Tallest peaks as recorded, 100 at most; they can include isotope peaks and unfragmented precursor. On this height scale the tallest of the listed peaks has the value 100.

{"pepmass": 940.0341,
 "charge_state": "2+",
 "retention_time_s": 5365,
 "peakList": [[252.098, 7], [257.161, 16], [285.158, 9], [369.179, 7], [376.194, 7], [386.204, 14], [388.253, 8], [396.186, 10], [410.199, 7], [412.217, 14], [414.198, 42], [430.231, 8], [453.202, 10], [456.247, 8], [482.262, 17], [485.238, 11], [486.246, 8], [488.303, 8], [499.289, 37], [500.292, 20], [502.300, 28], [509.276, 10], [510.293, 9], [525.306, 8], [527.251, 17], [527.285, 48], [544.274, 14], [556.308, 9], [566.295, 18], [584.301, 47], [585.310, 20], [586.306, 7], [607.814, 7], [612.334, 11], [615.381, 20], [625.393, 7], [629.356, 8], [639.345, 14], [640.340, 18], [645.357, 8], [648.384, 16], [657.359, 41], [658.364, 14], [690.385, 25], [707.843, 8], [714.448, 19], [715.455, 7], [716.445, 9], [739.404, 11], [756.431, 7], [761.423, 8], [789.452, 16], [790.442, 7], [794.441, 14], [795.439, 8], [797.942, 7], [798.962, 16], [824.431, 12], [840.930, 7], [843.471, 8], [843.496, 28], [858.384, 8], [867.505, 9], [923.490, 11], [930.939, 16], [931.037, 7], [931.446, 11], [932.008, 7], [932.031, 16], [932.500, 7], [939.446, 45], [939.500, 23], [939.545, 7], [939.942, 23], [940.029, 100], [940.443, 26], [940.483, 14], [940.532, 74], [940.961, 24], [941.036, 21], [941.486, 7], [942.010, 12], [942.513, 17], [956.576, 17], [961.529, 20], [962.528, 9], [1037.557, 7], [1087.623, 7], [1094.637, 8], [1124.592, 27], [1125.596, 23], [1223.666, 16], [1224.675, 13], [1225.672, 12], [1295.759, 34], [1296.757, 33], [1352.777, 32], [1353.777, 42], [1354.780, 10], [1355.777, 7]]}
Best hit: AGGVELGPLELEVLNLQK (favoured, 70%); or AGGVELGPLEIEVLNLQK (outside chance, 30%)
The sequence fits with Ile and with Leu.
Fragment assignments (top candidate): [(388.253, "y3"), (502.300, "y4"), (615.381, "y5"), (714.448, "y6"), (843.496, "y7"), (956.576, "y8"), (1295.759, "y11"), (648.384, "y11(2+)"), (1352.777, "y12"), (797.942, "y14(2+)"), (285.158, "b4"), (414.198, "b5"), (527.285, "b6"), (584.301, "b7"), (794.441, "b9"), (923.490, "b10"), (257.161, "y2-18"), (789.452, "y14-17(2+)"), (396.186, "b5-18"), (509.276, "b6-18"), (566.295, "b7-18"), (386.204, "a5"), (499.289, "a6"), (556.308, "a7"), (931.037, "prec-18(2+)"), (940.029, "prec(2+)"), (456.247, "internal EVLN"), (500.292, "a6 isotope"), (585.310, "b7 isotope"), (715.455, "y6 isotope"), (795.439, "b9 isotope"), (940.532, "prec(2+) isotope"), (941.036, "prec(2+) 2nd isotope"), (1296.757, "y11 isotope"), (1353.777, "y12 isotope"), (1354.780, "y12 2nd isotope"), (1355.777, "y12 3rd isotope")]

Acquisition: This one is from Adineta vaga. Experimental condition: material: whole animal soluble protein extract. The peptides come from proteins digested with trypsin. The mass spectrometer used for acquisition was timsTOF Pro.